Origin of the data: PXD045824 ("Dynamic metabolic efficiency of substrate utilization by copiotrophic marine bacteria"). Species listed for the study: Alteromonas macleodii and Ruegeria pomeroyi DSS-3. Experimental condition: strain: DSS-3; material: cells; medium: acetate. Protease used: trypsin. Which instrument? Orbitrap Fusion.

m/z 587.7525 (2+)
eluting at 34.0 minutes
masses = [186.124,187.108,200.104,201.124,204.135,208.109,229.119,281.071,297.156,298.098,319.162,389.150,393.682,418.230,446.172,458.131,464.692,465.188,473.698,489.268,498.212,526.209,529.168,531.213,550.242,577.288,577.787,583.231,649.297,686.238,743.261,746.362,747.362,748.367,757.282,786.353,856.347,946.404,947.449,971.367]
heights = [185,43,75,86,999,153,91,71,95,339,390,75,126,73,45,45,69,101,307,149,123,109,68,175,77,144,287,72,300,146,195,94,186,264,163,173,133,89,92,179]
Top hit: LDC[+57.0215]HC[+57.0215]AVDGK, 99%
Monoisotopic mass: 1173.4907 Da | Matched intensity: 71% | Source protein: MaoC domain protein (SPO3152, Q5LNQ1) | Residues: 138-147 | Species: Ruegeria pomeroyi | Observed mass: 1173.490 Da | Order not shown by the fragments: G9-K10
Annotation:
y2+: 204.135
y3+: 319.162
y4+: 418.230
y5+: 489.268
y6+: 649.297
y7+: 786.353
y7++: 393.682
y8++: 473.698
y9++: 531.213
b2+: 229.119
b3+: 389.150
b4+: 526.209
b5+: 686.238
b6+: 757.282
b7+: 856.347
b8+: 971.367
y2-H2O+: 186.124
y2-NH3+: 187.108
y8-H2O++: 464.692
y8-NH3++: 465.188
a2+: 201.124
a4+: 498.212
internal C[+57.0215]H: 298.098
internal C[+57.0215]AVD: 446.172
internal C[+57.0215]HC[+57.0215]: 458.131
internal C[+57.0215]HC[+57.0215]A: 529.168